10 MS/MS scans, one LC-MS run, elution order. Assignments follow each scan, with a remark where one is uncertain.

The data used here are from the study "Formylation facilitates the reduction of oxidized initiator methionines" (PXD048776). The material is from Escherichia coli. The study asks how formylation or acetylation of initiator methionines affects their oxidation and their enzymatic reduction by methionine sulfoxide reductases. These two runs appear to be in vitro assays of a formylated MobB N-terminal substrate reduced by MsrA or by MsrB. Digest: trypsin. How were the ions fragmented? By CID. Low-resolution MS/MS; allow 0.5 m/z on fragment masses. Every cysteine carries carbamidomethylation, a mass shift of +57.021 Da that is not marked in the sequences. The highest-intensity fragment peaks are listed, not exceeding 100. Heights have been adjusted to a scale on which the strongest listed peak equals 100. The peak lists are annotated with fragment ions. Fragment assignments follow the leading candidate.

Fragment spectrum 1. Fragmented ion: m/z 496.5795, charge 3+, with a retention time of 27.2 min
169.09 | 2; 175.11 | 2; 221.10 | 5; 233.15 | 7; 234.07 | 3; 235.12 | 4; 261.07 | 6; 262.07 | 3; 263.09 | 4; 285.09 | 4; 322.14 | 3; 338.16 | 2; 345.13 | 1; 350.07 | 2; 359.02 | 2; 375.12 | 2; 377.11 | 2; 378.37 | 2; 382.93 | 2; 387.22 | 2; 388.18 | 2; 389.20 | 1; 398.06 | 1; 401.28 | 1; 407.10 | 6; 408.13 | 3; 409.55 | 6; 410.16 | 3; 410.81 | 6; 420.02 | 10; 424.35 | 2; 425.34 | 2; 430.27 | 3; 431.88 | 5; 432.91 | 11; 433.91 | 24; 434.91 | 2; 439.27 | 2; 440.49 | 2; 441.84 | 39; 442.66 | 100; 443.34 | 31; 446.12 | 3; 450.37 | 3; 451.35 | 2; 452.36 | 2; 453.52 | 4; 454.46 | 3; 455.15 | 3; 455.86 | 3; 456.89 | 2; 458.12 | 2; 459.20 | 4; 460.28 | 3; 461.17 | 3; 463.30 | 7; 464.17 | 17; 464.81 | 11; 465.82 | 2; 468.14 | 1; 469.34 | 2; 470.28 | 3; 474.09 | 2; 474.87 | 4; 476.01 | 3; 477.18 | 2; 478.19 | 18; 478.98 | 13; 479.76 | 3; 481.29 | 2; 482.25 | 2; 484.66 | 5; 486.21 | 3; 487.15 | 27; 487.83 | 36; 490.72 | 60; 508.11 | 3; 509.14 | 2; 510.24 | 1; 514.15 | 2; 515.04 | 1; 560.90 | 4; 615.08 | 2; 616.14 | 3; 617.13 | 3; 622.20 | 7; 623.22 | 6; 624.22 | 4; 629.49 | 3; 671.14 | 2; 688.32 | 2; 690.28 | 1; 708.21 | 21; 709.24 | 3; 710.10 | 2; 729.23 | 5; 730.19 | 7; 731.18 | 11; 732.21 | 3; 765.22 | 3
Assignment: unidentified

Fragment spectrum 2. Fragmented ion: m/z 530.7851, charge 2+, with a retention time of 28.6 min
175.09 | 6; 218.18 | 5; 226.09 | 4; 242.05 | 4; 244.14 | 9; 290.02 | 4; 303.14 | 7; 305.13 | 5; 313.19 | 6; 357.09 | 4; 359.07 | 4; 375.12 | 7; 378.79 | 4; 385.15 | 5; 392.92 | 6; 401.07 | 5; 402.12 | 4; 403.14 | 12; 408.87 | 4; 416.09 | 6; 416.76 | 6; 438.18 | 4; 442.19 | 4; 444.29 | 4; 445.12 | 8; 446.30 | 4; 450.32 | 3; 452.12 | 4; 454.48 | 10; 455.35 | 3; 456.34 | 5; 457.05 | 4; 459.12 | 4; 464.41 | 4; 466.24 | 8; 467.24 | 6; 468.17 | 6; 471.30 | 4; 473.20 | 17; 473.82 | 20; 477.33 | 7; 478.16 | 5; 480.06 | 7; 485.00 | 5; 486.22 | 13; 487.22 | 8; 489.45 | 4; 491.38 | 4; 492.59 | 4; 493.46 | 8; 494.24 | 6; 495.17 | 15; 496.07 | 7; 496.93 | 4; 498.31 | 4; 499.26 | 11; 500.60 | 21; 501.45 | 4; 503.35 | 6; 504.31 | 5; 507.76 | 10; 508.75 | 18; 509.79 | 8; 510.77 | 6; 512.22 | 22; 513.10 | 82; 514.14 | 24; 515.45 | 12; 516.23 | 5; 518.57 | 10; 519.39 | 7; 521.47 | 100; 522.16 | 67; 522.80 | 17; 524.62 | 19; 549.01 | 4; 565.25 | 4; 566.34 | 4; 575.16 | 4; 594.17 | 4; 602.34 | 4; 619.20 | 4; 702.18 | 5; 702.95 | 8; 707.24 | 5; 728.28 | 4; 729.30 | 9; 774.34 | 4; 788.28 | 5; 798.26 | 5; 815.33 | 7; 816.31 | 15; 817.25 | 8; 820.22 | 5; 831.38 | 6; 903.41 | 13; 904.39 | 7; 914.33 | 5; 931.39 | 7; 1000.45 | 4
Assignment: unassigned

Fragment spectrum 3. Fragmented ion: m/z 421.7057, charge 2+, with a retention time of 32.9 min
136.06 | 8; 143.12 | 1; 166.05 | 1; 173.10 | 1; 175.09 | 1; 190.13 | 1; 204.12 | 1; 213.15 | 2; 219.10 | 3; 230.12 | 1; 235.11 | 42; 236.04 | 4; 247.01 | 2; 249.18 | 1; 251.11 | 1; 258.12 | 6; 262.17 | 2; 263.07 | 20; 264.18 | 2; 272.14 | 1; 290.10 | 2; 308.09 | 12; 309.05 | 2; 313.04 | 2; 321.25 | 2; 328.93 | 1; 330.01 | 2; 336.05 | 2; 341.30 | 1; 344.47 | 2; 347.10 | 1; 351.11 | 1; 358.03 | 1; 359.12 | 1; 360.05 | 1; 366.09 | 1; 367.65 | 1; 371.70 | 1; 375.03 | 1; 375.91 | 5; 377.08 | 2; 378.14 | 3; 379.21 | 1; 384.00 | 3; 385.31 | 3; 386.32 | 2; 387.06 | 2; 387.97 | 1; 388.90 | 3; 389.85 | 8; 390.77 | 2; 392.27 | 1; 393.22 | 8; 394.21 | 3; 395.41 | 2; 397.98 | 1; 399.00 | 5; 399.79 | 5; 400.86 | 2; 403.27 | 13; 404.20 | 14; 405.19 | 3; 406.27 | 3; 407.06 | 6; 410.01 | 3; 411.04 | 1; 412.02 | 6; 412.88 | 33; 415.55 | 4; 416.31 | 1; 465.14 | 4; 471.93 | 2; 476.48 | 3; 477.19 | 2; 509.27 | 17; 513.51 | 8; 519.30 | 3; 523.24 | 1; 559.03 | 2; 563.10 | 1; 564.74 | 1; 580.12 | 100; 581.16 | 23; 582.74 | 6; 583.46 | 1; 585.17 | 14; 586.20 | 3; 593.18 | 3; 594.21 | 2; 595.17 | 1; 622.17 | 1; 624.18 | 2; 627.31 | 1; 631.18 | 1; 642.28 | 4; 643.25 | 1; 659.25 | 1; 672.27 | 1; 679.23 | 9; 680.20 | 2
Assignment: unidentified

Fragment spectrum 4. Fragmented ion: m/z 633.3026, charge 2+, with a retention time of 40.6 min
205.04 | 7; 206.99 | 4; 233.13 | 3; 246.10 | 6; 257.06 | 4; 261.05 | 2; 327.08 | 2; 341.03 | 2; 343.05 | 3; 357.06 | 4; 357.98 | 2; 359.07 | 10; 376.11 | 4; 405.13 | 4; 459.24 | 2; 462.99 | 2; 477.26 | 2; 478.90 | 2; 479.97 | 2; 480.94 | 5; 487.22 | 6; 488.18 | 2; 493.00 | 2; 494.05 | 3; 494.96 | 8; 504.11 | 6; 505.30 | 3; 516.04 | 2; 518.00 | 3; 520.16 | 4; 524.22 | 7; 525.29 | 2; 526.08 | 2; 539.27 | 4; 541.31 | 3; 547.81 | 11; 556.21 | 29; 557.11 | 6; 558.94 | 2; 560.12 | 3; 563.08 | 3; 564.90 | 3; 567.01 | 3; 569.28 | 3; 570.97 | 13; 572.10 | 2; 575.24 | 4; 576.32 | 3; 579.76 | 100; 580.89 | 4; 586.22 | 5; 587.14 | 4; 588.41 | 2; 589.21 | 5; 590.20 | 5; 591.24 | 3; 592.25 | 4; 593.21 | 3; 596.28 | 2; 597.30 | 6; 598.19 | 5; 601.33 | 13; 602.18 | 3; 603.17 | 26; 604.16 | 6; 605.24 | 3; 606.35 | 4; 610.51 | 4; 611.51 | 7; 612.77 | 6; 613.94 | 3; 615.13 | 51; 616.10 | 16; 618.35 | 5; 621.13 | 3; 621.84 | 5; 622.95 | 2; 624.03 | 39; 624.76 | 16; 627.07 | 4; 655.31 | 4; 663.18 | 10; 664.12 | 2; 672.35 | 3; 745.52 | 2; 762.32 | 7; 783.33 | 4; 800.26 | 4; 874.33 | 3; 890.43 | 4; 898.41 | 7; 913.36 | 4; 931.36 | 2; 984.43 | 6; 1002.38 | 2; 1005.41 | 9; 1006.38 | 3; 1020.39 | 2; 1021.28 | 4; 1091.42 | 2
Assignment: no reliable match

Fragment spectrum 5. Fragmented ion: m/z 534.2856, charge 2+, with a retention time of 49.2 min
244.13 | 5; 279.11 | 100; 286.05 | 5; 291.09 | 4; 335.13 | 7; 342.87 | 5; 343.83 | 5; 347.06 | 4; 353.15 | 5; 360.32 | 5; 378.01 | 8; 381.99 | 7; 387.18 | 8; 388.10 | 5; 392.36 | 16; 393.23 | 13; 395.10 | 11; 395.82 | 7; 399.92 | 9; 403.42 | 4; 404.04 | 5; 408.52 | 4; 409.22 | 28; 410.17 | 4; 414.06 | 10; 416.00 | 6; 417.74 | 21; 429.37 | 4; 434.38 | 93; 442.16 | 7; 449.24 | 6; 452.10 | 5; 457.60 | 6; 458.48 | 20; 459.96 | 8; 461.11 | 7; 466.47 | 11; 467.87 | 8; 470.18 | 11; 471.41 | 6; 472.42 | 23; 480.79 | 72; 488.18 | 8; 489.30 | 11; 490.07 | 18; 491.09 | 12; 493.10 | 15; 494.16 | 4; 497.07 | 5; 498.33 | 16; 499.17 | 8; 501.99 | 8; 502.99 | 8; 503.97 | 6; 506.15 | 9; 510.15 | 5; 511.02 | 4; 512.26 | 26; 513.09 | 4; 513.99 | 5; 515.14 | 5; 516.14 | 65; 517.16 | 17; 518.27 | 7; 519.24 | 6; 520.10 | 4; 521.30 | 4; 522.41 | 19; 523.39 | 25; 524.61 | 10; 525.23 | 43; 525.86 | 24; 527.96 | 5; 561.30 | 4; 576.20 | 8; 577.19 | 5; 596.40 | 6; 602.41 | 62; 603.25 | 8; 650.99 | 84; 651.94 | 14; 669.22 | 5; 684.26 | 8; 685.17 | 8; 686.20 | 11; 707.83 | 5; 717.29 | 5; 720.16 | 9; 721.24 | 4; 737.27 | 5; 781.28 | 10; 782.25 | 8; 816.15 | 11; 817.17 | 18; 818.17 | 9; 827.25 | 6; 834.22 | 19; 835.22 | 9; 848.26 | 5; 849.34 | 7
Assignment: no confident match

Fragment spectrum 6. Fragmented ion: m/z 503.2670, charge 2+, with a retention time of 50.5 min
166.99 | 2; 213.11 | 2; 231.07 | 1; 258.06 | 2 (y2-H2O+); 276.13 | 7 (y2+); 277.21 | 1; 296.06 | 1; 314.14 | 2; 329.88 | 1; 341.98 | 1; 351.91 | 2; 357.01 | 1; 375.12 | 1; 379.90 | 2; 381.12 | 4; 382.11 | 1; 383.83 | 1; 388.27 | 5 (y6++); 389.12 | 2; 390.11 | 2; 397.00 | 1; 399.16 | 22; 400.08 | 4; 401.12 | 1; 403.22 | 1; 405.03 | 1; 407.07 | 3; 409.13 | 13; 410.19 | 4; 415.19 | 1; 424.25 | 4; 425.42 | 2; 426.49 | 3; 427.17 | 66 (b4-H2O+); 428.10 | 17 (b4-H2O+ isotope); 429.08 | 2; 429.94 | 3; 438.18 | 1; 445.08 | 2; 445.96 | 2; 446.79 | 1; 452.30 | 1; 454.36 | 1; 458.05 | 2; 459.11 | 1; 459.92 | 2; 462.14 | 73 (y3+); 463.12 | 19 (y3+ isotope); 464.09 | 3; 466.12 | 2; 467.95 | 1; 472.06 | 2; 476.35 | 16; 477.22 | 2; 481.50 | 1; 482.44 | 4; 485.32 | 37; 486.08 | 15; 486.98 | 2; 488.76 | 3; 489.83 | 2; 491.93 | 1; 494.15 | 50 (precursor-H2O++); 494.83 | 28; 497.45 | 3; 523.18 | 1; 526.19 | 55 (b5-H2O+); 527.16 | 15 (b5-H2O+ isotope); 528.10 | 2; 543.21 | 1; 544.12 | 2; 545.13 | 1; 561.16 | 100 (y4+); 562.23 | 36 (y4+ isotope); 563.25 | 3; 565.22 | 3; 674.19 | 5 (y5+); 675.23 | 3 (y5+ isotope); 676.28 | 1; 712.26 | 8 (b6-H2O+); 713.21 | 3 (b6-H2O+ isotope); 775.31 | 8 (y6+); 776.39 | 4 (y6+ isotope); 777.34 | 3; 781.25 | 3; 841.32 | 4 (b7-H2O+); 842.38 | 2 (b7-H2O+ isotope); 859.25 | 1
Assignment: ETTIVWEK
Reliability: highly likely, 95%

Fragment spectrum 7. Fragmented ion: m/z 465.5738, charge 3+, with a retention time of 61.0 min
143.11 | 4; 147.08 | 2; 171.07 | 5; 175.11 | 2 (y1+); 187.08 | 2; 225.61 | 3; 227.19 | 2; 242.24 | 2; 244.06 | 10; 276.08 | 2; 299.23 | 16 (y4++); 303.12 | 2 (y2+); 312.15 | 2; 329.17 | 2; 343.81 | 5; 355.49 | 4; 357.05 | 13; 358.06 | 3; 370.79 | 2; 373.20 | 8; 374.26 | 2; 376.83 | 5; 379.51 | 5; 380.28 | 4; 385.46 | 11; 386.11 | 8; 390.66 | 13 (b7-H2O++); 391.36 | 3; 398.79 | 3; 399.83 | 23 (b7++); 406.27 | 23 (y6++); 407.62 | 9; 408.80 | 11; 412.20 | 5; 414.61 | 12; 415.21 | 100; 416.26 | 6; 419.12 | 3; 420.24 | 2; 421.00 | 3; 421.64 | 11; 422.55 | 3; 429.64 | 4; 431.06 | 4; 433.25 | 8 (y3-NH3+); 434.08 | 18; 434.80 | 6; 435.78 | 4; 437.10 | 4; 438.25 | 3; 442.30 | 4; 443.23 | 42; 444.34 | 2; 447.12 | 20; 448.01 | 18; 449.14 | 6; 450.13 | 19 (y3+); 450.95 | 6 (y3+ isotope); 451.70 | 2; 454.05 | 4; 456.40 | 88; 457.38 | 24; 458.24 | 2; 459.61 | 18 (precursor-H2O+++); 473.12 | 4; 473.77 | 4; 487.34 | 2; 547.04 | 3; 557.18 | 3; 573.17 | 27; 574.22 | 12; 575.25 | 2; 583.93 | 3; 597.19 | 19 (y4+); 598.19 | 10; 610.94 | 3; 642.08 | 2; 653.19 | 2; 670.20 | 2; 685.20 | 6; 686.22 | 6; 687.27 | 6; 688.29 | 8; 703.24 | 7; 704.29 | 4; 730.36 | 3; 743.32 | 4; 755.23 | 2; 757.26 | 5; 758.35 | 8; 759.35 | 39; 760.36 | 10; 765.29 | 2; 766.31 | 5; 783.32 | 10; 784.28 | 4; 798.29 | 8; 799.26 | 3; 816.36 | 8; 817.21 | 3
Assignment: KQDPDTLFFQR
Reliability: about even, 40%

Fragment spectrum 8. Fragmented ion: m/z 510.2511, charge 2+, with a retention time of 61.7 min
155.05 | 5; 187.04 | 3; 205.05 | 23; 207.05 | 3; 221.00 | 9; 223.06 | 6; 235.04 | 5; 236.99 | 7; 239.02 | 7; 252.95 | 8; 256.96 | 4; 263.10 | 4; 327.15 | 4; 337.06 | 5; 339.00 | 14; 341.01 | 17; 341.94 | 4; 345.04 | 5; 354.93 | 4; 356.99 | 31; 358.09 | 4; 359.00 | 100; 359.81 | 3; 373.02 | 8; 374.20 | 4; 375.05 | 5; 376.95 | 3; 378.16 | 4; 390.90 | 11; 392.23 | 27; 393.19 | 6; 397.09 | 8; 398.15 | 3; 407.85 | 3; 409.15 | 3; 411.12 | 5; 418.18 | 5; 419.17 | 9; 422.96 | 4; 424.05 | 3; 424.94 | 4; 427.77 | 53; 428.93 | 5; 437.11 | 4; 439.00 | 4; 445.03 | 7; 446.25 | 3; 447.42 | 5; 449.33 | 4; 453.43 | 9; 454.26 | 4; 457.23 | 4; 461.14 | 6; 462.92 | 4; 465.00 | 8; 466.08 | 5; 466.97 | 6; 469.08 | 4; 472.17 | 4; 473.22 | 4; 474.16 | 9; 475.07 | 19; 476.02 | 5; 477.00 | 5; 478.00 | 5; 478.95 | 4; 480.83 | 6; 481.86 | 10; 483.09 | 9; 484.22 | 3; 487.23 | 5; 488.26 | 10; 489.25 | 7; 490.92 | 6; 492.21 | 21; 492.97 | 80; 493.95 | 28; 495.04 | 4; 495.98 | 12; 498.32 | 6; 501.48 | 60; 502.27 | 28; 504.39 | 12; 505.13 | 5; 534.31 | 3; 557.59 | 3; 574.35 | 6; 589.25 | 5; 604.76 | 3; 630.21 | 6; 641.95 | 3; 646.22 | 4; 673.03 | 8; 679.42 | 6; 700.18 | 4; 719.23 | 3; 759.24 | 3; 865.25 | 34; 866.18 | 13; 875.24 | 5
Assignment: no confident match

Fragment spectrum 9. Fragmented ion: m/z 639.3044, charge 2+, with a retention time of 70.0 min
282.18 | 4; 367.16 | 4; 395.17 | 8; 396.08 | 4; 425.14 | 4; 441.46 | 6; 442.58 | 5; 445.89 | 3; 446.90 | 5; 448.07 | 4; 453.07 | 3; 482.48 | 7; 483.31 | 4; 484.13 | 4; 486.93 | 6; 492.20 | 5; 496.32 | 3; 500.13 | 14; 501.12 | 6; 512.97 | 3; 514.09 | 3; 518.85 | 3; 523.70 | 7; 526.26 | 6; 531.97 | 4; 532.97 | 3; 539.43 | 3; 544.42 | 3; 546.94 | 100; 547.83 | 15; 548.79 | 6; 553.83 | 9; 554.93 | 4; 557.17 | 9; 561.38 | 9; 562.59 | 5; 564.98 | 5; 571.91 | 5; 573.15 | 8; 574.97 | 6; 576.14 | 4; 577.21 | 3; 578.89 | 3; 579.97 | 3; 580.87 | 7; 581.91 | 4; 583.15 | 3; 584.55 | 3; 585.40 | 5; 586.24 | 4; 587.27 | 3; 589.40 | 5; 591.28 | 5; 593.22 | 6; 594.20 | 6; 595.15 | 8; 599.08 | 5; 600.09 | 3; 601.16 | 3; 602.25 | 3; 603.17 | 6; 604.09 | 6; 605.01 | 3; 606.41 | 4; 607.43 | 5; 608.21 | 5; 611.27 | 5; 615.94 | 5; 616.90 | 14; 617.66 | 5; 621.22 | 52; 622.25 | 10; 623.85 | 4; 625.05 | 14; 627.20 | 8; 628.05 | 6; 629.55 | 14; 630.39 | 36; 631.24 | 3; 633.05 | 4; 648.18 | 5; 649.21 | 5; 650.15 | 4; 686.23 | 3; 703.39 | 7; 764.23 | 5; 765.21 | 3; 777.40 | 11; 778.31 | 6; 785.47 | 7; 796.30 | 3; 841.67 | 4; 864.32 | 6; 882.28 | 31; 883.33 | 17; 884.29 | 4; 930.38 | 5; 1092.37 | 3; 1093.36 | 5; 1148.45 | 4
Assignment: unidentified

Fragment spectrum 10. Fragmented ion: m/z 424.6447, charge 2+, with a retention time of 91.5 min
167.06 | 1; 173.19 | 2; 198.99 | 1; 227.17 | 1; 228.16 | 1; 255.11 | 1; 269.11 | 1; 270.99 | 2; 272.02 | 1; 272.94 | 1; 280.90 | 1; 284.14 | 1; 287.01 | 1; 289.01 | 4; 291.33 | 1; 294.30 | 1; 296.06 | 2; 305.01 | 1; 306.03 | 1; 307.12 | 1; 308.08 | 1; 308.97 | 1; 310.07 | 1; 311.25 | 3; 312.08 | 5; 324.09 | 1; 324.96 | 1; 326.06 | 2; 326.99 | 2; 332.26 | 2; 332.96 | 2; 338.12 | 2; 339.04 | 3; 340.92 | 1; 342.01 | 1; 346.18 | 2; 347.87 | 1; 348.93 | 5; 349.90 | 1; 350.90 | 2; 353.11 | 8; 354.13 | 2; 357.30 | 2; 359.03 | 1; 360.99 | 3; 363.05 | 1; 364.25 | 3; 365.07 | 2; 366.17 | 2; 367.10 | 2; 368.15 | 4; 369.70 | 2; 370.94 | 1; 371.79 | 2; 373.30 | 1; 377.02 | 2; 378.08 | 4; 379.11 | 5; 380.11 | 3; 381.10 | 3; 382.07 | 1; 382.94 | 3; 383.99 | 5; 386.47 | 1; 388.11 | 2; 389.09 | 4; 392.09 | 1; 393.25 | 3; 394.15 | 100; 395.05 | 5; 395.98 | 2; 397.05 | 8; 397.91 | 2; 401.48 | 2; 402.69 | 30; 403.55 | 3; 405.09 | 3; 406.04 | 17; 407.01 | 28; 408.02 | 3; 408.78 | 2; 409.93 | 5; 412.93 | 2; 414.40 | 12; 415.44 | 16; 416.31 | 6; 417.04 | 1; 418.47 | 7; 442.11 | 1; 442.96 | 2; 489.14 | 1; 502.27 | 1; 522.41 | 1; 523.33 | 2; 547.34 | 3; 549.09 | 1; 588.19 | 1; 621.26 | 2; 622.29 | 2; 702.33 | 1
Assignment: no reliable match